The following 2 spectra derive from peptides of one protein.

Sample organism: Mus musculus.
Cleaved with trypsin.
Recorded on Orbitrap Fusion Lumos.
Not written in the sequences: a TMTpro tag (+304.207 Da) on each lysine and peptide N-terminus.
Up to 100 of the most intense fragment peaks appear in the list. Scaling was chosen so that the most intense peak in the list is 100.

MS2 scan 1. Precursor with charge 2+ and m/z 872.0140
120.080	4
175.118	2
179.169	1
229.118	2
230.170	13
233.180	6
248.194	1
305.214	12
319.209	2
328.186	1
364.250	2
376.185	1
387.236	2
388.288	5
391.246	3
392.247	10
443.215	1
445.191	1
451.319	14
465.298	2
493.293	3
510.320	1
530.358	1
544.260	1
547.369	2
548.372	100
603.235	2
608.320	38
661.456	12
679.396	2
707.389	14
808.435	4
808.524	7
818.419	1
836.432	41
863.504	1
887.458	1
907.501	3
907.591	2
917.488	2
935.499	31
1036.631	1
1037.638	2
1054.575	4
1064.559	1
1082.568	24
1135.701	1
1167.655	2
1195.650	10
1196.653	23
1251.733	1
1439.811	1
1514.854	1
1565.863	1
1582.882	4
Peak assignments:
  548.372 y2
  836.432 b5
  608.320 b3
  935.499 b6
  1082.568 b7
  707.389 b4
  451.319 y1
  305.214 whole tag
  661.456 y3
  1195.650 b8
  392.247 b1
  808.524 y4
  808.435 a5
  1054.575 a7
  120.080 imm. F
  493.293 b2
  907.501 a6
  679.396 a4
  907.591 y5
  364.250 a1
  1167.655 a8
  917.488 b6-H2O
  465.298 a2
  229.118 int. VE
  818.419 b5-H2O
  1064.559 b7-H2O
  328.186 int. VEV
  376.185 int. EVF
  1036.631 y6
  863.504 precursor-NH3++
  445.191 int. TDVE
  1135.701 y7
  530.358 y2-H2O
  443.215 int. DVEV
Proposed peptides:
  STDVEVFLPK (99%)

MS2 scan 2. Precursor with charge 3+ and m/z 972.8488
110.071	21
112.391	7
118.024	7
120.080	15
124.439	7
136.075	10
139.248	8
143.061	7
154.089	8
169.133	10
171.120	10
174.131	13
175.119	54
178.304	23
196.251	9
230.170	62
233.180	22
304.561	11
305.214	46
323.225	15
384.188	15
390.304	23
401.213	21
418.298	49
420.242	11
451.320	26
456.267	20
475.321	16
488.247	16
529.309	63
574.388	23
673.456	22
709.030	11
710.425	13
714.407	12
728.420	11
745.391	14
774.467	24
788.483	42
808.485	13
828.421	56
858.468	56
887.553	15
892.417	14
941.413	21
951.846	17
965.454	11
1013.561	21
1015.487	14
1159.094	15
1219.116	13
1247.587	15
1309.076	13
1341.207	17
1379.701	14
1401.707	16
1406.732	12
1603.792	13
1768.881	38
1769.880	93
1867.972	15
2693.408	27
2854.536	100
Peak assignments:
  828.421 y8-CH4SO
  175.119 y1
  418.298 b1
  305.214 whole tag
  788.483 b5
  574.388 b3
  390.304 a1
  673.456 b4
  401.213 y3
  488.247 y4
  475.321 b2
  384.188 y3-NH3
  887.553 b6
  120.080 imm. F
  1015.487 y15++
  892.417 y8
Proposed peptides:
  LGVVDVFQEDKADLSGM[Oxidation]SPER (99%)

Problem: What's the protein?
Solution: Leukocyte elastase inhibitor (Serpinb9, O08797).

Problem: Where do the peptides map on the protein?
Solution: STDVEVFLPK (262-271), LGVVDVFQEDKADLSGMSPER (287-307).

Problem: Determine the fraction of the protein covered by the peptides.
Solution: The protein has 374 residues and they cover 31 of them (8%).